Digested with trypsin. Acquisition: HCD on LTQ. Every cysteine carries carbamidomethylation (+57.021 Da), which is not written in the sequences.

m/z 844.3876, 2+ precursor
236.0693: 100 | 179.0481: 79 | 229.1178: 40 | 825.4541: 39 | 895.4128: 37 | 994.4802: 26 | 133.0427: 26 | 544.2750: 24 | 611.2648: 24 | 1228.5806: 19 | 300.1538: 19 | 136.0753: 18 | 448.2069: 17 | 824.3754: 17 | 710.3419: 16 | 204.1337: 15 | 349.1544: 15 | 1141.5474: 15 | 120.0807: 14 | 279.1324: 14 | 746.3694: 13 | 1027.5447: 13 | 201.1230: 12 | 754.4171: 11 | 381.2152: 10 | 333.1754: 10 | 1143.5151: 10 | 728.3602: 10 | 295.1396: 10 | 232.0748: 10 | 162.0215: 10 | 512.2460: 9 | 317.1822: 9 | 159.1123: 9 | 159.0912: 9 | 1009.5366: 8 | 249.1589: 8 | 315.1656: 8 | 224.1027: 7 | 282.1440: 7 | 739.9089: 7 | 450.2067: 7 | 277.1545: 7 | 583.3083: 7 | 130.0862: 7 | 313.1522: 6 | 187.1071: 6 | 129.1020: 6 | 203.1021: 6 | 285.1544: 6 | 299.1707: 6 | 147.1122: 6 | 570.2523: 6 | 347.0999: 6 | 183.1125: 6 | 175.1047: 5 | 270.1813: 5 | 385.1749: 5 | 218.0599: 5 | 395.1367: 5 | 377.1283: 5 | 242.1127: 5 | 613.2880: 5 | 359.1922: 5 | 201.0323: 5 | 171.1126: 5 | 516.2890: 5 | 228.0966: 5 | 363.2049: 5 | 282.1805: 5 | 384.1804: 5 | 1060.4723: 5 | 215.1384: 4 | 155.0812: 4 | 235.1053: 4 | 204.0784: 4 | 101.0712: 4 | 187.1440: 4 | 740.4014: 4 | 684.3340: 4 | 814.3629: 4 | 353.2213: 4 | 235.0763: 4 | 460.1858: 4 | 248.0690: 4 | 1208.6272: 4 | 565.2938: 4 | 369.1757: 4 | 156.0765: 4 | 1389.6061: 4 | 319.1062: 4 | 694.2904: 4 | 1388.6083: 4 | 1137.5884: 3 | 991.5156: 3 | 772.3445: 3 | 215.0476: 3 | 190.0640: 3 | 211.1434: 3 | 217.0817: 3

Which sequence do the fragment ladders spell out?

For precursor m/z 844.3876 and charge 2+: neutral mass 1686.761 Da.

The y series goes from the C-terminus, and its starting value is water plus a proton (19.018):
y1 147.1122: +128.0944 = K
y2 204.1337: +57.0215 = G
y3 333.1754: +129.0417 = E
y4 448.2069: +115.0315 = D
y5 611.2648: +163.0579 = Y
y7 824.3754: +213.1106 = a gap that may be G + R, or N + V (this step gives no order)
y8 895.4128: +71.0374 = A
y9 994.4802: +99.0674 = V
y10 1141.5474: +147.0672 = F
y11 1228.5806: +87.0332 = S
y12 1388.6083: +160.0277 = C(+57.02)
Between the last y ion and the whole peptide (MH+): 299.16 = a gap that may be L/I + W (this step gives no order)

b ladder, read from the N-terminal end, beginning with a proton (1.007):
b2 229.1178: +228.1105 = a gap that may be D + L/I, or E + V, or M + P (this step gives no order)
b3 300.1538: +71.0360 = A
b4 460.1858: +160.0320 = C(+57.02)
b6 694.2904: +234.1046 = a gap that may be A + Y, or F + S, or H + P (this step gives no order)

Result: (228.1105 Da)ACSFVA(213.1106 Da)YDEGK, incomplete where a mass is shown.

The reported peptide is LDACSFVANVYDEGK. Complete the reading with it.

- LD: calculated 228.111, observed 228.1105
- NV: calculated 213.111, observed 213.1106
Calculated mass 1686.756 Da; observed 1686.761 Da.

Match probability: 0.99
Fragment matches:
  120.0807 immonium F
  129.1020 y1-H2O
  130.0862 y1-NH3
  133.0427 immonium C(cam)
  136.0753 immonium Y
  147.1122 y1
  187.1071 y2-NH3
  201.1230 a2
  204.1337 y2
  229.1178 b2
  282.1440 b3-H2O
  285.1544 int VAN
  300.1538 b3
  315.1656 y3-H2O
  319.1062 int ACS
  333.1754 y3
  347.0999 int DAC
  377.1283 int CSF-H2O
  395.1367 int CSF
  448.2069 y4
  460.1858 b4
  611.2648 y5
  694.2904 b6
  824.3754 y7
  895.4128 y8
  994.4802 y9
  1060.4723 b10-NH3
  1141.5474 y10
  1228.5806 y11
  1388.6083 y12
  1389.6061 y12 iso1